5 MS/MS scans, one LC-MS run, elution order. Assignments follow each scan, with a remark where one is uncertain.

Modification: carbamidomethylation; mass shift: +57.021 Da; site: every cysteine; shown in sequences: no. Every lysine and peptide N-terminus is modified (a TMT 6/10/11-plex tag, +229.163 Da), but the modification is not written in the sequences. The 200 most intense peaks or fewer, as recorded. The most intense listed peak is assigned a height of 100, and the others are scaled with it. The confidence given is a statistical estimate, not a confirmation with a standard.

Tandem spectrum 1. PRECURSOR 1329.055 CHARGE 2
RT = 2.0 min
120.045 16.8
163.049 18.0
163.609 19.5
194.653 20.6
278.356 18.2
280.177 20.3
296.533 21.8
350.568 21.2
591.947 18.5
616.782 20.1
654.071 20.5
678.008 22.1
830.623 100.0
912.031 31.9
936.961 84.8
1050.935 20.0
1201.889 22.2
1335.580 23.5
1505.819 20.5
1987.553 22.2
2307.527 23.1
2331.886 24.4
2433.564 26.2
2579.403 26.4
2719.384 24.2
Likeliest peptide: no peptide assigned

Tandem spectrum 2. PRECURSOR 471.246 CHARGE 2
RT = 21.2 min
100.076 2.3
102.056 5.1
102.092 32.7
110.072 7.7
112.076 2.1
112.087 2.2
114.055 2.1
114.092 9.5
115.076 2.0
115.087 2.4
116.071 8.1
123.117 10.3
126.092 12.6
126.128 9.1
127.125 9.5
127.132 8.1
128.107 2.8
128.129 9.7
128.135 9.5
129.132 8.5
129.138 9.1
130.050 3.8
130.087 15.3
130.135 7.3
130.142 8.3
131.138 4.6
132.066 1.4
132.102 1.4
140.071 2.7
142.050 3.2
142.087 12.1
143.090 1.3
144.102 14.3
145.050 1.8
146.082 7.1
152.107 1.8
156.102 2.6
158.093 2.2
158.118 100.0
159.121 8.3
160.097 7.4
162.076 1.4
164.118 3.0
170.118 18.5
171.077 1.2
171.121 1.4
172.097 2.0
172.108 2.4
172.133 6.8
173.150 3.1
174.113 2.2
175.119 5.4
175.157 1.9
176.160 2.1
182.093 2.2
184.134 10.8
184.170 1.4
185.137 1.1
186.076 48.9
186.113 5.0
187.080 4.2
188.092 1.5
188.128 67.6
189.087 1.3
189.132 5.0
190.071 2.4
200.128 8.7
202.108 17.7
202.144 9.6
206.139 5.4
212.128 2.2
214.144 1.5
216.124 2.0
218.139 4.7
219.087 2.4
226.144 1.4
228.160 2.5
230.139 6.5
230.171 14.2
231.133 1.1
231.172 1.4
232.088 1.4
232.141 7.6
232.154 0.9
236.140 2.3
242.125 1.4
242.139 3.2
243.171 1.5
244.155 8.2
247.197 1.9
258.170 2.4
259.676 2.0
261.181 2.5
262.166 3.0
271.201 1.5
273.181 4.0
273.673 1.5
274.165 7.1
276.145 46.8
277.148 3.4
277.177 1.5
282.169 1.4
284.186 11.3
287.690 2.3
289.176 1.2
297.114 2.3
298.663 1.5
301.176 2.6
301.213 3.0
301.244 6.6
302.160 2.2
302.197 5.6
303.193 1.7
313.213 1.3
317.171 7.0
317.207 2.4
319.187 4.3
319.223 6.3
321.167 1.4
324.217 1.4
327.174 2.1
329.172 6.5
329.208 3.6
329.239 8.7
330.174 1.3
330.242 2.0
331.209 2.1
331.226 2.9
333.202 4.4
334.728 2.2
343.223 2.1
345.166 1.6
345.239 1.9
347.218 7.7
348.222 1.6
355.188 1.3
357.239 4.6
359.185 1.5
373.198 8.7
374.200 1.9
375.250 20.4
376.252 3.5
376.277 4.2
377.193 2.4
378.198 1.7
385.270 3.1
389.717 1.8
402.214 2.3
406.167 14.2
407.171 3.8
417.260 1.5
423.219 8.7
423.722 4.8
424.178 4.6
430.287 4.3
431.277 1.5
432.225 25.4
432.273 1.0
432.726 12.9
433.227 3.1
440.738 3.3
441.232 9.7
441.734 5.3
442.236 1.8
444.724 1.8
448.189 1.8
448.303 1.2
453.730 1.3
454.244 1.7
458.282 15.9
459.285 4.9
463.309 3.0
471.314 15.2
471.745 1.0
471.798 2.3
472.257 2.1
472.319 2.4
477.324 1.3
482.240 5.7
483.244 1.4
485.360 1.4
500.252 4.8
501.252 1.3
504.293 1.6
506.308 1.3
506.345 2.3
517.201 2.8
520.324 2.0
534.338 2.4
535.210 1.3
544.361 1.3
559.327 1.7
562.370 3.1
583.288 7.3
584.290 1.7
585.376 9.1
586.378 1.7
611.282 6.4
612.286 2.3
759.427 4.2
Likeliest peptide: none found

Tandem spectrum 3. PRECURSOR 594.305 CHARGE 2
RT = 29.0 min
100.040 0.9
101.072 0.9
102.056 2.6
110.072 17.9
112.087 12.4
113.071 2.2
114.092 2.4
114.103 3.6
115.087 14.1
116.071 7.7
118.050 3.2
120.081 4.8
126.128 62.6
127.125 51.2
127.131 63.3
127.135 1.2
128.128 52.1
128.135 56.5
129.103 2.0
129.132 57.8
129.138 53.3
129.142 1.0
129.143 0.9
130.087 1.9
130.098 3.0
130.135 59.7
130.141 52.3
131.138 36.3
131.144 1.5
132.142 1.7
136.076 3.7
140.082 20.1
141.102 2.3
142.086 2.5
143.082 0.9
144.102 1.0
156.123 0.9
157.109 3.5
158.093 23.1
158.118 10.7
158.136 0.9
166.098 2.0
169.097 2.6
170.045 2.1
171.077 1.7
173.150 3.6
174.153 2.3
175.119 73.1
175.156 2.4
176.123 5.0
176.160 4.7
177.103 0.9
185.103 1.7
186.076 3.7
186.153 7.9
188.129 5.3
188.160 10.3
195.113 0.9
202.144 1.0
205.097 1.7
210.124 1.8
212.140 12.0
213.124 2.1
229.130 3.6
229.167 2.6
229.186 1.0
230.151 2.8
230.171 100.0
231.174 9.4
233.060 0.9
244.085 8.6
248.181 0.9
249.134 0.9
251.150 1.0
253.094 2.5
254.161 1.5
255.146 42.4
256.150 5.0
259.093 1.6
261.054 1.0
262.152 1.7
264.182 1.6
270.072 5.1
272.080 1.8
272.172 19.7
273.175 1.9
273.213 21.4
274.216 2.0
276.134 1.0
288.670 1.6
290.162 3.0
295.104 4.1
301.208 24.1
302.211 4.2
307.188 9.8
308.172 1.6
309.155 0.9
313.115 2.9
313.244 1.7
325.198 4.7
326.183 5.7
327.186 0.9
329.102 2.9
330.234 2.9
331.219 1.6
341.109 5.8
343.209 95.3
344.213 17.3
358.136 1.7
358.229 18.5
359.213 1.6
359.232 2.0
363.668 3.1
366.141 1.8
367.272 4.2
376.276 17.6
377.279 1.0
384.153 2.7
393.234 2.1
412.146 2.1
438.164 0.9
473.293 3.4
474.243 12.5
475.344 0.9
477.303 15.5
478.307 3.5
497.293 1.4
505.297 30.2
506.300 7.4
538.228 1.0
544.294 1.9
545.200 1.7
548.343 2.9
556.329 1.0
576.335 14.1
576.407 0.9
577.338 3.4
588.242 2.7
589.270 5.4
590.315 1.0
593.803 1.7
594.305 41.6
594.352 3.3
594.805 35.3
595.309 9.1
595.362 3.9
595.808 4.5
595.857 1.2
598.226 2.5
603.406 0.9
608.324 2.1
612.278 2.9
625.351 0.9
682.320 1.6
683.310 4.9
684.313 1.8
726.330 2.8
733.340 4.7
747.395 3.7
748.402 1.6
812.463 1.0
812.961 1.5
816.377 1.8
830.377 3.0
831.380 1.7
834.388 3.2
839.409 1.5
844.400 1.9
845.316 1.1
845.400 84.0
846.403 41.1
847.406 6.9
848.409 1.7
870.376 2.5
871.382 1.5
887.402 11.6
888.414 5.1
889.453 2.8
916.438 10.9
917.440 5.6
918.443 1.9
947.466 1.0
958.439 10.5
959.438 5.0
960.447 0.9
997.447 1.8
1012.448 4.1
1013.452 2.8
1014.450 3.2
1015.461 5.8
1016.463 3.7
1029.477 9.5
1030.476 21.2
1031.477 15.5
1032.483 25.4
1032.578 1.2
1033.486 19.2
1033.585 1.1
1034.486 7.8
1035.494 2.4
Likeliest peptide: no confident match

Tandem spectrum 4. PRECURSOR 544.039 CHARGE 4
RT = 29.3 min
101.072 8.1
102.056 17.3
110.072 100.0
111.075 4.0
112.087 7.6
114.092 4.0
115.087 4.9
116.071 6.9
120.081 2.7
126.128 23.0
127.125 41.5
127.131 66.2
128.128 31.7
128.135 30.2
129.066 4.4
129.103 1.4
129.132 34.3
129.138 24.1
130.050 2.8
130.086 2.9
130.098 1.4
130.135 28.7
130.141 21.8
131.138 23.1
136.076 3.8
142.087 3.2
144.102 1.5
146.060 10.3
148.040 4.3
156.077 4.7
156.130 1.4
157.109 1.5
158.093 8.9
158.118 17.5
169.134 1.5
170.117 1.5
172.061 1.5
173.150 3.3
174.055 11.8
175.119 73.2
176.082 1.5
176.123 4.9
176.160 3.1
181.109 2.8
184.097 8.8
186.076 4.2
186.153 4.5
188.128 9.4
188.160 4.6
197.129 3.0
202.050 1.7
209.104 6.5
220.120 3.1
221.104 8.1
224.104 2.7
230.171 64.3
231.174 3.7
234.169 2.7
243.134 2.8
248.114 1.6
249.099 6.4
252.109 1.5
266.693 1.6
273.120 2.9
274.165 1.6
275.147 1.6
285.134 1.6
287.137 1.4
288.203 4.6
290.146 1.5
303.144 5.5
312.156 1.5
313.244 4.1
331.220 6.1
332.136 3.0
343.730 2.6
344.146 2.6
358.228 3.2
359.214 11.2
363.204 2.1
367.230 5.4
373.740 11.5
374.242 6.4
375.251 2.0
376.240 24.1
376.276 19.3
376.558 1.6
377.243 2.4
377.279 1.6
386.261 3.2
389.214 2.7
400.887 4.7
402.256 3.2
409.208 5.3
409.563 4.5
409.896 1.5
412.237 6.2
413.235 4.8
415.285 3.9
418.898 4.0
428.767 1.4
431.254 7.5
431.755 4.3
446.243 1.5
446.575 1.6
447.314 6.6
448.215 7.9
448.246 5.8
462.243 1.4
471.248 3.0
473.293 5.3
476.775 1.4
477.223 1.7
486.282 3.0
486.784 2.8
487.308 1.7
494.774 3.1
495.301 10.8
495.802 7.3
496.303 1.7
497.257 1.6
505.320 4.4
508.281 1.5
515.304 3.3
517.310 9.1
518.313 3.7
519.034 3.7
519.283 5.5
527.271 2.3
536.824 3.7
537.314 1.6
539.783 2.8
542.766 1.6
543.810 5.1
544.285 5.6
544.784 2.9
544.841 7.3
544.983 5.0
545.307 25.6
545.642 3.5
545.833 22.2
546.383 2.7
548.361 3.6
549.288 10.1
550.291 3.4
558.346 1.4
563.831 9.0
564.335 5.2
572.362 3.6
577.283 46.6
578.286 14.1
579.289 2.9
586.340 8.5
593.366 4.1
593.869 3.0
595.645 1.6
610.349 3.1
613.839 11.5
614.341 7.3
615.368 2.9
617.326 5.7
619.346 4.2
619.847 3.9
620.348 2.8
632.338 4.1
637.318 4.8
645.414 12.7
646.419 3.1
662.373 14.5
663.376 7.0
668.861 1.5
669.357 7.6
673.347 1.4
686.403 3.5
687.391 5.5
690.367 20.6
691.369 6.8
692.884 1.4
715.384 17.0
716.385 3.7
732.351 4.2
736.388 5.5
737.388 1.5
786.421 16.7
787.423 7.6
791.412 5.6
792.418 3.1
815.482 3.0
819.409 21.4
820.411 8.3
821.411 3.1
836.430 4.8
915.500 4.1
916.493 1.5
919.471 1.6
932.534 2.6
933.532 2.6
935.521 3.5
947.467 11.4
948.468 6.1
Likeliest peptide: unidentified

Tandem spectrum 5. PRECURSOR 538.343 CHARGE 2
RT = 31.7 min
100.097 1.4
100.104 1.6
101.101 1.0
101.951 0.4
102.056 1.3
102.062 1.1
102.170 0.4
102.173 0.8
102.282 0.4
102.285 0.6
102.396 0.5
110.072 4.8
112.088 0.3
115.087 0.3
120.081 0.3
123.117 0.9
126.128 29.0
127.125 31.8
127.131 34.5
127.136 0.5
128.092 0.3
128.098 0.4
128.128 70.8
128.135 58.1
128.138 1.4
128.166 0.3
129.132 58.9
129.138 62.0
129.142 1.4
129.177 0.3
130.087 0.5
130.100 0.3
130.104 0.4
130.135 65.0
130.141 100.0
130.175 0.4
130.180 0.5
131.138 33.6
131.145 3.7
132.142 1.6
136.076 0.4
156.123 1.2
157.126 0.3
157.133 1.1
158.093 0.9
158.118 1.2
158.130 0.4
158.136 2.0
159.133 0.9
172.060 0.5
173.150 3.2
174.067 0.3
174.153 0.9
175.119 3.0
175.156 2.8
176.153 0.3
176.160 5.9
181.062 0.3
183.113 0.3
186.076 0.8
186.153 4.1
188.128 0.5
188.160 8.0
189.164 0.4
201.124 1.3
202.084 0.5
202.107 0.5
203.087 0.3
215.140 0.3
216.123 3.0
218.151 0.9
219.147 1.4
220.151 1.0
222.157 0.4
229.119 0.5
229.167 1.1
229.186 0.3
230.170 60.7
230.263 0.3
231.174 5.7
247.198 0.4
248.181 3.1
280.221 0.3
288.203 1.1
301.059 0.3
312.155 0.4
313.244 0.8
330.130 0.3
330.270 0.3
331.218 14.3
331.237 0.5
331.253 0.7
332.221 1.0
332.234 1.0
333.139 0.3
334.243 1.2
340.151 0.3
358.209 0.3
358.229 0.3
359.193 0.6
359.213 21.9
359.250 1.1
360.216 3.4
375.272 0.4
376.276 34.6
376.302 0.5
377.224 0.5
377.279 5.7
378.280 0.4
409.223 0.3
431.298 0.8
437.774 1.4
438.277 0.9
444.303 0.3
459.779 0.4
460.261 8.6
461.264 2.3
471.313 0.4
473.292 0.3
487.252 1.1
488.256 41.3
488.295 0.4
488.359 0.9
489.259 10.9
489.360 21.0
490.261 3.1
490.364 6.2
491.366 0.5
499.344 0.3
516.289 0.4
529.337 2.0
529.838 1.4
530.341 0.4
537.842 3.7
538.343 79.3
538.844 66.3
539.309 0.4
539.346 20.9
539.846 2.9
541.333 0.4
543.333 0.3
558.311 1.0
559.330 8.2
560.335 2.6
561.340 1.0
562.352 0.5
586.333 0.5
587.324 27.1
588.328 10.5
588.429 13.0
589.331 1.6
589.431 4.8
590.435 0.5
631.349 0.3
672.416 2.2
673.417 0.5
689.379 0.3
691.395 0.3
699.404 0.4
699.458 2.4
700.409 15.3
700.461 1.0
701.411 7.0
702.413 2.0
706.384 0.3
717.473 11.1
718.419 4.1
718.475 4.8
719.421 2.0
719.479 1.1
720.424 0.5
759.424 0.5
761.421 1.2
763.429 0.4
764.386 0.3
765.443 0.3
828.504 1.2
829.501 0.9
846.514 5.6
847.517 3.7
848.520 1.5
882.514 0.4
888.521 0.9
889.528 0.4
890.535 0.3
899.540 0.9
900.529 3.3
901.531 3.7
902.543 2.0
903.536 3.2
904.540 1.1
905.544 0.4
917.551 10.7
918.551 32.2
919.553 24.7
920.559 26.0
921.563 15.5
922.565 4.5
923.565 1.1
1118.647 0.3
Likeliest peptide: not identified

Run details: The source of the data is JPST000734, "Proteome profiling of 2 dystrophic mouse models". The sample was obtained from Mus musculus. Experimental condition: strain: C57BL/6 background; material: tibialis anterior muscle; health: mixed: healthy and Duchenne muscular dystrophy models; time: 16 weeks of age; multiplexed genotypes: wild type, mdx, mdx52 (3 mice each); fraction: IEF fraction 46. Protease used: trypsin. Acquired on Q Exactive with HCD.